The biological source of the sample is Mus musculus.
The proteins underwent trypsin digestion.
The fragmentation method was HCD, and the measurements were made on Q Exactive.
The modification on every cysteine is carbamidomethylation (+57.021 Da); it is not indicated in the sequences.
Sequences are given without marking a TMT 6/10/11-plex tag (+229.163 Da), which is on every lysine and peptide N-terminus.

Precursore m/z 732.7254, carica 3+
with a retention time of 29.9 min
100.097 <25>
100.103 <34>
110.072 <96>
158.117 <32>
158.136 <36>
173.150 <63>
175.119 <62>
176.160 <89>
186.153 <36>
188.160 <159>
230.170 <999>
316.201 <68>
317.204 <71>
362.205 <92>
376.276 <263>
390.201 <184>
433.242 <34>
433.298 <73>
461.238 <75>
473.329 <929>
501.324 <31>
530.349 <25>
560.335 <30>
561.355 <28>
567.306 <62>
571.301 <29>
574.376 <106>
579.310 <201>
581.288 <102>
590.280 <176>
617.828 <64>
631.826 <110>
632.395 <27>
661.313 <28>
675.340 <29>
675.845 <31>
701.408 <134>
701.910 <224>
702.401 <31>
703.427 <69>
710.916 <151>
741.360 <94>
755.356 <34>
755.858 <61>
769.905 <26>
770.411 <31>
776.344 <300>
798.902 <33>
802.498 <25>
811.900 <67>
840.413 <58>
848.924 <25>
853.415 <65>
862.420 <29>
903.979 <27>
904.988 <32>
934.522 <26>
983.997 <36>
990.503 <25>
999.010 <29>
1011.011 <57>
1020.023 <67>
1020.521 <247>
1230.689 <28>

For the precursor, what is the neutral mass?
With 1.00728 as the proton mass, (m/z − 1.00728) × 3 = 2195.154 Da.

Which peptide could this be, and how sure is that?
CAEADKESCLTPK
Confidence in the match: confident
Runners-up: n/a

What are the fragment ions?
376.276  y1
473.329  y2
574.376  y3
934.522  y6
710.916  y8²⁺
903.979  y12²⁺
390.201  b1
461.238  b2
590.280  b3
661.313  b4
776.344  b5
567.306  b6²⁺
631.826  b7²⁺
675.340  b8²⁺
755.356  b9²⁺
811.900  b10²⁺
862.420  b11²⁺
701.910  y8-H2O²⁺
702.401  y8-NH3²⁺
853.415  b11-H2O²⁺
362.205  a1
433.242  a2
230.170  cleaved tag
675.845  b8²⁺ iso1
755.858  b9²⁺ iso1

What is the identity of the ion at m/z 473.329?
Assignment for m/z 473.329: y2, i.e. the last 2 residues (PK), charge 1+.